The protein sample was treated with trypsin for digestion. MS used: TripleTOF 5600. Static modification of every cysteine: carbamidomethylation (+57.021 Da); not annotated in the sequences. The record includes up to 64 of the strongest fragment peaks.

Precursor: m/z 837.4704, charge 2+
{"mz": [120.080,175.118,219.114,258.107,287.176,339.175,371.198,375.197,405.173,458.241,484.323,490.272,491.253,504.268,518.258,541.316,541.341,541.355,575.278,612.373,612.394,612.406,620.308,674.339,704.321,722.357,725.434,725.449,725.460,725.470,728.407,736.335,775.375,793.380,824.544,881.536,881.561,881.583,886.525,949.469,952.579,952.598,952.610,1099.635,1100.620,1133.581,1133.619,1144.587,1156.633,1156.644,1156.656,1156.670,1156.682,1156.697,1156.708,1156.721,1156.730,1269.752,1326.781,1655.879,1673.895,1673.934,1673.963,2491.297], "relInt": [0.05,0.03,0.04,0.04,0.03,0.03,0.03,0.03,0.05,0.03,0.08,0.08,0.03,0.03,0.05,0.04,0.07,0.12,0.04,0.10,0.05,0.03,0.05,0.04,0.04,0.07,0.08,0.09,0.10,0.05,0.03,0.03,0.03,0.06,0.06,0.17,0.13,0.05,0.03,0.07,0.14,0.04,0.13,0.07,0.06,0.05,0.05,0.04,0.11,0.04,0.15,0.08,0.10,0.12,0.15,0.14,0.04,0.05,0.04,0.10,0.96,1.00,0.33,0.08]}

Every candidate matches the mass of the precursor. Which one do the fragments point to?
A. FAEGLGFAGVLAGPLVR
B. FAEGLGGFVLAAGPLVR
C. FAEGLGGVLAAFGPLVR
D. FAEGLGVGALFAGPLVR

Final answer: A, FAEGLGFAGVLAGPLVR. Looking at matched b and y ions, we get 21 for A, 14 for B, 13 for C and 15 for D.

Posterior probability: 99%
Annotation: 175.118 y1 | 484.323 y4 | 541.341 y5 | 612.373 y6 | 725.470 y7 | 824.544 y8 | 881.561 y9 | 952.598 y10 | 1099.635 y11 | 1156.682 y12 | 1269.752 y13 | 1326.781 y14 | 728.407 y15²⁺ | 219.114 b2 | 405.173 b4 | 518.258 b5 | 575.278 b6 | 722.357 b7 | 793.380 b8 | 949.469 b10 | 1133.581 b12 | 704.321 b7-H2O | 775.375 b8-H2O | 1673.934 parent | 258.107 internal-AEG | 375.197 internal-GLGF | 120.080 immonium F | 1100.620 y11 iso1